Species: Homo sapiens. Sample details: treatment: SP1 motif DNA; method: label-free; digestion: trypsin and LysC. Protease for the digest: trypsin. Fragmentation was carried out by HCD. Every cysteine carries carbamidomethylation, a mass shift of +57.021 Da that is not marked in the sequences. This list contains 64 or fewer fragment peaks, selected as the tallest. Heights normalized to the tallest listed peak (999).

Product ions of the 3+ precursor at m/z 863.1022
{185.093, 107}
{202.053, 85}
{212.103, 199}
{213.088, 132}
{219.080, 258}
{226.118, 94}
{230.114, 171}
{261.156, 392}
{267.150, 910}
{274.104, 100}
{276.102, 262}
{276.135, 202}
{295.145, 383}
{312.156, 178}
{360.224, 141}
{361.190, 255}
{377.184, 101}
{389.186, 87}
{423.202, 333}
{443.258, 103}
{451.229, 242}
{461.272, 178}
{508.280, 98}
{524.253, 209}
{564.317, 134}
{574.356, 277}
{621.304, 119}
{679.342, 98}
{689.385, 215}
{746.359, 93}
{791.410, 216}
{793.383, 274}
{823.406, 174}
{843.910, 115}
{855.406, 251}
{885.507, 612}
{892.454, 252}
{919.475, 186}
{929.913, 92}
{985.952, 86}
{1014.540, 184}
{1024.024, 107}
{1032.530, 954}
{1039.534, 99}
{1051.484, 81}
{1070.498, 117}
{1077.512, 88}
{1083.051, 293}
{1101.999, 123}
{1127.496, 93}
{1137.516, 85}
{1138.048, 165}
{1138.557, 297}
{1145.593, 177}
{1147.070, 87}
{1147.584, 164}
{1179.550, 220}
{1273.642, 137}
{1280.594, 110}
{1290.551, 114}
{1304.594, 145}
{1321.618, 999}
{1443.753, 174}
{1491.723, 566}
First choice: FFQTPEGLSHGIQMEPVDLTVNK
How sure: 0.99
Modifications: none; Precursor error: +2.3 ppm; Matched intensity: 52%; Organism: Homo sapiens
Ion assignments: 1032.53 [y19 2+] | 267.15 [a2] | 885.51 [y8] | 261.16 [y2] | 295.15 [b2] | 423.20 [b3] | 1138.56 [y21-NH3 2+] | 1083.05 [y20 2+] | 574.36 [y5] | 689.39 [y6] | 524.25 [b4] | 276.14 [internal FQ] | 212.10 [internal QT-H2O] | 919.48 [y17 2+] | 1014.54 [y9] | 312.16 [internal PVD] | 461.27 [y4] | 1145.59 [y10] | 1443.75 [y13] | 230.11 [internal QT] | 360.22 [y3] | 1273.64 [y11] | 621.30 [b5] | 1024.02 [y19-NH3 2+] | 443.26 [y8 2+] | 377.18 [internal FQT] | 1147.07 [y21 2+]